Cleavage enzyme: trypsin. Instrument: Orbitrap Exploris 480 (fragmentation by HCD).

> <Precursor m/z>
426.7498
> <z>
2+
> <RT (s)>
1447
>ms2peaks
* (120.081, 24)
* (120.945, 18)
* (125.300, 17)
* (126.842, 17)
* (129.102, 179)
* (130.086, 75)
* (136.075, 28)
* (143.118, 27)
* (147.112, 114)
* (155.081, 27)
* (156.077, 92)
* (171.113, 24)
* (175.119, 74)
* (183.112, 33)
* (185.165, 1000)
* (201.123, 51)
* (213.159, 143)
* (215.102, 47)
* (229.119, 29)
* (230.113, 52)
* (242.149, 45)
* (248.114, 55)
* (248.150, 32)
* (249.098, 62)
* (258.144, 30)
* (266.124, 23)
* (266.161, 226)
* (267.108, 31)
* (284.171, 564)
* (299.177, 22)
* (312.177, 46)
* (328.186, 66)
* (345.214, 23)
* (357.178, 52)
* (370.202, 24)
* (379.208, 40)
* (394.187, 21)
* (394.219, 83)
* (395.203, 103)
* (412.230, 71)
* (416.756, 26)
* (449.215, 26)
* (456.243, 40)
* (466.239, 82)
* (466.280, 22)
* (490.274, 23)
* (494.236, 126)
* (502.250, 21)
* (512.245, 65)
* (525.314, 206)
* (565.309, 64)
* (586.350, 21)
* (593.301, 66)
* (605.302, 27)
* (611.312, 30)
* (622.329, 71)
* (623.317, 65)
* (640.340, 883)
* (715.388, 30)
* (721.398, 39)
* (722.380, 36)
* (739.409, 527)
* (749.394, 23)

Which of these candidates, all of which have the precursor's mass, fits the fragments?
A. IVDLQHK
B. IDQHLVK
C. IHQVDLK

A fits best.

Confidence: 99%
Peak labels:
y1-H2O+: 129.102
y1-NH3+: 130.086
y1+: 147.112
a2+: 185.165
internal DL-CO: 201.123
b2+: 213.159
internal VD: 215.102
internal DL: 229.119
internal LQ: 242.149
internal QH: 266.124
y2-H2O+: 266.161
y2+: 284.171
b3+: 328.186
internal DLQ: 357.178
internal LQH: 379.208
y3-H2O+: 394.219
y3-NH3+: 395.203
y3+: 412.230
internal VDLQ: 456.243
internal DLQH: 494.236
y4+: 525.314
y5-H2O+: 622.329
y5-NH3+: 623.317
y5+: 640.340
y6-H2O+: 721.398
y6-NH3+: 722.380
y6+: 739.409